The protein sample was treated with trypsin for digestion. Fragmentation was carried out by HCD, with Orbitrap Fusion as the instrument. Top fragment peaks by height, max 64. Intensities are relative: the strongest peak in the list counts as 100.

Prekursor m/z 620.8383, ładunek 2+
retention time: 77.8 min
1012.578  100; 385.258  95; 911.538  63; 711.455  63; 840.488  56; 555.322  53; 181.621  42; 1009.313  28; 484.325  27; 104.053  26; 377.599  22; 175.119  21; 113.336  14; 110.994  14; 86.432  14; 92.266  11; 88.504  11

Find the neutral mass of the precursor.
1239.662 Da, calculated as (m/z − 1.00728) × 2.

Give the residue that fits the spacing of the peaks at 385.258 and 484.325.
The residue matching the gap of 99.067 is valine (V), residue mass 99.068.

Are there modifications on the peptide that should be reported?
None to report.

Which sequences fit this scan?
MPTAENLVPIR (prob. 99%)

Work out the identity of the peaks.
104.053 (Imm-M) | 175.119 (y1) | 385.258 (y3) | 484.325 (y4) | 555.322 (y10^2) | 711.455 (y6) | 840.488 (y7) | 911.538 (y8) | 1012.578 (y9)